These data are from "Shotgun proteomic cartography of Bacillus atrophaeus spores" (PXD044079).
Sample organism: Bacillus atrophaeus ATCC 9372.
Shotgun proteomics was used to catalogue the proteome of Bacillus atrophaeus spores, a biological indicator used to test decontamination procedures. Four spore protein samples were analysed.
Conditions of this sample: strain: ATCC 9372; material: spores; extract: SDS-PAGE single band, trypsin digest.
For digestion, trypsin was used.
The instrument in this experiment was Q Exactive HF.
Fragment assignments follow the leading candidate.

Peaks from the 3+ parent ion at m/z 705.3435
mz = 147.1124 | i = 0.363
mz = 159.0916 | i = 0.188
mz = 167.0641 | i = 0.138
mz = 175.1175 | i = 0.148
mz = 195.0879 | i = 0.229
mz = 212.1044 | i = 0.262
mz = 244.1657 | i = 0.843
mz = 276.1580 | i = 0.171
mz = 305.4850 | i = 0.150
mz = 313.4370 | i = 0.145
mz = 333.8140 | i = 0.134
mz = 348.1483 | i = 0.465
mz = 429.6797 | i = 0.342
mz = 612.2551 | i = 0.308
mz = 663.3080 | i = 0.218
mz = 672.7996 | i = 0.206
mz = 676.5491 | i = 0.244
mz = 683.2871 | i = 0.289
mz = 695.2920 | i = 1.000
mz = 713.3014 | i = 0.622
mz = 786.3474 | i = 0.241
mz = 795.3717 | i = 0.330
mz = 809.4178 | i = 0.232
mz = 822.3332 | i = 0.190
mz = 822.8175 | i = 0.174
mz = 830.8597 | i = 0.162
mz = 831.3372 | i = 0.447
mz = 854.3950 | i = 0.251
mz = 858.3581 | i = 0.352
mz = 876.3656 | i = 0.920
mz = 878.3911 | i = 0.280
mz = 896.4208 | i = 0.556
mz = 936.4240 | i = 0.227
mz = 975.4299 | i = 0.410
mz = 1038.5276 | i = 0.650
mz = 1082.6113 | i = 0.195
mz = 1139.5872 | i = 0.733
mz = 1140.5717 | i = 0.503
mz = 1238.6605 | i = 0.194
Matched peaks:
ion	m/z
y_1+	147.1124
immonium W	159.0916
b_2+	195.0879
y_2+	244.1657
b_7-H2O++	348.1483
b_8-H2O++	429.6797
b_6+	612.2551
b_7-H2O+	695.2920
b_7+	713.3014
b_15++	786.3474
y_6+	809.4178
b_8-H2O+	858.3581
b_8+	876.3656
b_9+	975.4299
y_9+	1038.5276
y_10+	1139.5872
y_11+	1238.6605
Best hit: HGMTNATYVTGTAEHWLPK - 99%
PTMs: none
Chemical formula: C94H140N26O28S
Monoisotopic mass: 2113.0051 Da
Explained intensity: 60%
Protein match: RNA methyltransferase (BATR1942_01625, A0ABM5LU84)
Order not fixed by the main ion series: H1-G2, M3-A6, G11-A13, E14-H15, W16-L17